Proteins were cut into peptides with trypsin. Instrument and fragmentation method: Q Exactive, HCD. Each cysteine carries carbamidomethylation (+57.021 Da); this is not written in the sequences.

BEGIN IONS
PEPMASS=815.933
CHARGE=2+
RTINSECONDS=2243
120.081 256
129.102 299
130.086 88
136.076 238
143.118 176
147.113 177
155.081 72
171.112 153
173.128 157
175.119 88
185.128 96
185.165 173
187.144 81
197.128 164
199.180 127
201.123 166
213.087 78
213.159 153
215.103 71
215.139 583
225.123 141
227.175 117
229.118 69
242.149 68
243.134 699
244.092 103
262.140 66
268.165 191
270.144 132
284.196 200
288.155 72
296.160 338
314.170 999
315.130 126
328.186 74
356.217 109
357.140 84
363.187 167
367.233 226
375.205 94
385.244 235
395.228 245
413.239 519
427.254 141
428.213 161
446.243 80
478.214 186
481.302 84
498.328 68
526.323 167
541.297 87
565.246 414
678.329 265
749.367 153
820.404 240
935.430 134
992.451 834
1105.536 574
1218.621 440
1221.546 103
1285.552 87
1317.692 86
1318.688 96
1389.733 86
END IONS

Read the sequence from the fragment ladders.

In neutral form, the 2+ precursor at m/z 815.933 has a mass of 1629.851 Da.

From a start of water plus a proton (19.018), the y ions read from the C-terminal end:
y1 147.113: +128.095 = K
y2 262.140: +115.027 = D
y3 363.187: +101.047 = T
y4 478.214: +115.027 = D
y5 565.246: +87.032 = S
y6 678.329: +113.083 = L/I
y7 749.367: +71.038 = A
y8 820.404: +71.037 = A
y9 935.430: +115.026 = D
y10 992.451: +57.021 = G
y11 1105.536: +113.085 = L/I
y12 1218.621: +113.085 = L/I
y13 1317.692: +99.071 = V
Delta mass, final y ion to intact peptide (MH+): 313.17 = a gap, not read here

b series, reading in from the N-terminus, initial value a proton (1.007):
b2 243.134: +242.127 = tentatively E + L/I, or K + N, order unknown
b3 314.170: +71.036 = A
b4 413.239: +99.069 = V
b5 526.323: +113.084 = L/I

These steps get as far as [242.127]AVLLGDAALSDTDK, leaving the gaps open. L = Leu or Ile.

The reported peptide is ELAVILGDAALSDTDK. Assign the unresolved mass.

242.127 = EL (calculated 242.127)
Whole peptide: calculated 1629.846 Da, measured 1629.851.

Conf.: 99%
Peaks accounted for: 147.11 y1, 262.14 y2, 363.19 y3, 478.21 y4, 565.25 y5, 678.33 y6, 749.37 y7, 820.40 y8, 935.43 y9, 992.45 y10, 1105.54 y11, 1218.62 y12, 1317.69 y13, 243.13 b2, 314.17 b3, 413.24 b4, 526.32 b5, 129.10 y1-H2O, 130.09 y1-NH3, 225.12 b2-H2O, 296.16 b3-H2O, 395.23 b4-H2O, 215.14 a2, 385.24 a4, 498.33 a5, 143.12 AV-CO internal, 171.11 AV internal, 173.13 LS-CO internal, 185.13 LA internal, 185.17 VI-CO internal, 199.18 IL-CO internal, 201.12 LS internal, 213.16 VI internal, 227.18 IL internal, 244.09 GDA internal, 284.20 LAV internal, 315.13 GDAA internal, 1318.69 y13 iso1